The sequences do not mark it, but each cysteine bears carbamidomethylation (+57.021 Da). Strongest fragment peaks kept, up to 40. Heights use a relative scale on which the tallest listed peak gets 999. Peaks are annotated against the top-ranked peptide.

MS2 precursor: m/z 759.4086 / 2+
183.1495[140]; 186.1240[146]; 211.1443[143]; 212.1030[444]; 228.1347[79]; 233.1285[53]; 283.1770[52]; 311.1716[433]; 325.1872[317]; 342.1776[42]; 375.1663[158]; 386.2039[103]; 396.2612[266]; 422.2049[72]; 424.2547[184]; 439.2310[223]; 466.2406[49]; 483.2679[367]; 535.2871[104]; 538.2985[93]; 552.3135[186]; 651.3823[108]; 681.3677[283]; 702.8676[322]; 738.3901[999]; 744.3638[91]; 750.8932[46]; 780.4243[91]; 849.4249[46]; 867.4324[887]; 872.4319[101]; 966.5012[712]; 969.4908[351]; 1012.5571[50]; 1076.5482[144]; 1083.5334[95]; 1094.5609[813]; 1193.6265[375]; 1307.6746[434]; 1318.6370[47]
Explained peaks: 183.1495 [a2], 211.1443 [b2], 212.1030 [PN internal], 228.1347 [VQ internal], 311.1716 [PNV internal], 325.1872 [b3], 342.1776 [NVQ internal], 396.2612 [a4], 424.2547 [b4], 439.2310 [PNVQ internal], 466.2406 [y4-NH3], 483.2679 [y4], 535.2871 [b5-NH3], 538.2985 [PNVQV internal], 552.3135 [b5], 651.3823 [b6], 681.3677 [y6], 702.8676 [y13++], 738.3901 [y7], 750.8932 [precursor-NH3++], 780.4243 [b7], 849.4249 [y8-H2O], 867.4324 [y8], 966.5012 [y9], 1076.5482 [y10-H2O], 1094.5609 [y10], 1193.6265 [y11], 1307.6746 [y12]
Best hit: LPNVQVEGPTPNRP, 99%
Modified residues: none | Formula: C66H108N20O21 | Calculated mass: 1516.7998 Da | Error: +1.9 ppm | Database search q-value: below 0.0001 | Precursor neutral mass: 1516.803 Da | Order not fixed by the main ion series: P9-T10, P11-P14

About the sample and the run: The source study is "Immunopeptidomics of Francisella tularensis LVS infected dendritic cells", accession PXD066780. The study identifies MHC class II peptides from Francisella tularensis presented by mouse bone marrow-derived dendritic cells infected with the LVS strain or its dsbA deletion mutant, with lipopolysaccharide-stimulated uninfected cells as controls. It also compares the proteomes of in vitro cultured LVS and LVS dsbA mutant bacteria by label-free quantitation. Was there a digestion step? No, the peptides were measured without protease treatment. Data were collected on Q Exactive.